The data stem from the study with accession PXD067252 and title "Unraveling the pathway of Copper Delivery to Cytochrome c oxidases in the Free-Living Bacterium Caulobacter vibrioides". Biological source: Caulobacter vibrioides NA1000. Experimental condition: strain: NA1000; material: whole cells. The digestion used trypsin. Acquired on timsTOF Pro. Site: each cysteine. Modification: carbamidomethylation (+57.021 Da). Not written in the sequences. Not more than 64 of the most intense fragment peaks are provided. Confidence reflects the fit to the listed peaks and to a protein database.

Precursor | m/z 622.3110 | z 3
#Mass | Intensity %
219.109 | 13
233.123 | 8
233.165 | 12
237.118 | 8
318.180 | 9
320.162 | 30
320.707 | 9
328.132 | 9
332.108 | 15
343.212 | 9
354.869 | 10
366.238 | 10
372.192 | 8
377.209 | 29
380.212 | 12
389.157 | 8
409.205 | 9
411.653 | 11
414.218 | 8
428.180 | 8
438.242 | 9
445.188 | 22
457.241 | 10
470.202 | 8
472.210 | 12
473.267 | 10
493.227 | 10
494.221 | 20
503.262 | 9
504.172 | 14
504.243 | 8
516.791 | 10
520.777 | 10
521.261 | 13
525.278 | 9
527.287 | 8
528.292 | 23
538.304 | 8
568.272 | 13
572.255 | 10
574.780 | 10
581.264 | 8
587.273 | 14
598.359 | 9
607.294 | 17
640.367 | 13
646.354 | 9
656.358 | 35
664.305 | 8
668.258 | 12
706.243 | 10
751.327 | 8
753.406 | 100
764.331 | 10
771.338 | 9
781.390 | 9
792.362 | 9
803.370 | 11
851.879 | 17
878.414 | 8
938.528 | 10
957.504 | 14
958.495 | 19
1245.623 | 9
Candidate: TAFIGMGVMGFPMAGHLK
Chance of being right: 90%
Modifications: none
Molecular formula: C85H133N21O20S3
Monoisotopic mass: 1863.9198 Da
Mass error: -4.6 ppm
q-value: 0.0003
From protein: 3-hydroxyisobutyrate dehydrogenase (CCNA_01645, A0A0H3C9X7)
Residues: 3-20
Species: Caulobacter vibrioides
Neutral mass: 1863.911 Da
Stretches of unproven order: T1-F3, I4-M9, G10-F11, M13-H16, L17-K18
Interpreted peaks: y6 (656.358), y7 (753.406), y7 2+ (377.209), y9 (957.504), b3 (320.162), b16 2+ (803.370), internal FIG (318.180), internal PMAGH (494.221)